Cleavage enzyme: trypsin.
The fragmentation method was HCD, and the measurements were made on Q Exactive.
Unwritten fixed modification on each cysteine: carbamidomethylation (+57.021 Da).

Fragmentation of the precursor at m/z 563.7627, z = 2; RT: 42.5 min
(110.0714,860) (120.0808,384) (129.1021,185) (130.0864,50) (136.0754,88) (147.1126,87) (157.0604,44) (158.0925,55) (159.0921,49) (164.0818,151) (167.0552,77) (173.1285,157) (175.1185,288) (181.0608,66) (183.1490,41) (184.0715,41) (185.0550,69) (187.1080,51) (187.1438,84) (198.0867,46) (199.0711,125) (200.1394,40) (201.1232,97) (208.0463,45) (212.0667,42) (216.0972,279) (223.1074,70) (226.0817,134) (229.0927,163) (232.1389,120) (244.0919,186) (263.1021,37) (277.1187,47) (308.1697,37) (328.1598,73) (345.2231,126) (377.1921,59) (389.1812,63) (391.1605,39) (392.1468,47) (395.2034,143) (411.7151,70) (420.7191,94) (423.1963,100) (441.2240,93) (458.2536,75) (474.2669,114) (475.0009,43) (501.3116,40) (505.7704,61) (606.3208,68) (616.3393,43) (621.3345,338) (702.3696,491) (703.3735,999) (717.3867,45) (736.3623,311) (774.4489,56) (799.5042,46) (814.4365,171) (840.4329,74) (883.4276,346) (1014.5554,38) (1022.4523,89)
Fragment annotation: 175.1185 y1 +R | 232.1389 y2 +G | 345.2231 y3 +I | 474.2669 y4 +E | 621.3345 y5 +F | 736.3623 y6 +D | 883.4276 y7 +F | 244.0919 b2 +NE | 391.1605 b3 +F | 158.0925 y1-17 | 226.0817 b2-18 | 216.0972 a2 | 392.1468 int(EFD) | 120.0808 immonium F
Top candidate: NEFDFEIGR
Conf.: very high, 99%
PTMs: none | Error: +1.6 ppm | Backbone bonds with an ion: 7 of 8 | Measured neutral mass: 1125.511 Da | Order not shown by the fragments: N1-E2